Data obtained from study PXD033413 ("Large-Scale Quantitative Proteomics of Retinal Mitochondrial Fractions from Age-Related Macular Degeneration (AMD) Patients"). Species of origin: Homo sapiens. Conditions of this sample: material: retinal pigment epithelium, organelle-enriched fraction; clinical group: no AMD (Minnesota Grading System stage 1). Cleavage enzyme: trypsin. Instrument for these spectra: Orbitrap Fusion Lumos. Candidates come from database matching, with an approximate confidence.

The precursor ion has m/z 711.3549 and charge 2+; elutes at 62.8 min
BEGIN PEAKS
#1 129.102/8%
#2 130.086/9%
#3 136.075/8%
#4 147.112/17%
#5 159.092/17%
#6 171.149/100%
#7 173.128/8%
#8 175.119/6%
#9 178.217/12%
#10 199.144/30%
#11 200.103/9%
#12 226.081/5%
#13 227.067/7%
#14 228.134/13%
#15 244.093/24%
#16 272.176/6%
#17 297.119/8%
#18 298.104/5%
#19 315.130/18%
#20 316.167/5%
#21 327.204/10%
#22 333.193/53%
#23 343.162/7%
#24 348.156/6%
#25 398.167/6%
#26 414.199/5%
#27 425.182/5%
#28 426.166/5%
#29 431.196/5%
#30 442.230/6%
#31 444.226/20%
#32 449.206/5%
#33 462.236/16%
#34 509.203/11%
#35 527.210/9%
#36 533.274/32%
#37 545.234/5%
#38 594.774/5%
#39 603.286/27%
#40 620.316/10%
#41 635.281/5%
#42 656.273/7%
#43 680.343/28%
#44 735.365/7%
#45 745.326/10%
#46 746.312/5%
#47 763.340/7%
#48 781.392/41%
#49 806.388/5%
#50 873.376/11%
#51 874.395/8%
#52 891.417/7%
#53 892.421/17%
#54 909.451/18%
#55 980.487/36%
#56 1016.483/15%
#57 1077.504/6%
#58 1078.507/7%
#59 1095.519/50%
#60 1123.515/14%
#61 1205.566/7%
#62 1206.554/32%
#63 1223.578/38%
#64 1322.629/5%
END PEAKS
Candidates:
1. VVQDAQTFAEWK, 0.99
Modified residues: none
Theoretical neutral mass: 1420.6987 Da
Mass error: -2.4 ppm
Matched intensity: 76%
Bonds covered: 11 of 11
Protein: Alpha-N-acetylgalactosaminidase (NAGA, P17050)
Protein positions: 138-149
Taxon: Homo sapiens
Neutral mass: 1420.695 Da
Marked peaks: 129.10 = y1-H2O; 130.09 = y1-NH3; 147.11 = y1; 159.09 = imm(W); 171.15 = a2; 199.14 = b2; 200.10 = AQ internal; 228.13 = VQ internal; 244.09 = QD internal; 315.13 = QDA internal; 316.17 = y2-NH3; 327.20 = b3; 333.19 = y2; 343.16 = VQD internal; 348.16 = FAE internal; 414.20 = VQDA internal; 442.23 = b4; 444.23 = y3-H2O; 449.21 = TFAE internal; 462.24 = y3; 533.27 = y4; 603.29 = y10-H2O^2+; 680.34 = y5; 781.39 = y6; 892.42 = y7-NH3; 909.45 = y7; 980.49 = y8; 1077.50 = y9-H2O; 1078.51 = y9-H2O iso1; 1095.52 = y9; 1205.57 = y10-H2O; 1206.55 = y10-NH3; 1223.58 = y10; 1322.63 = y11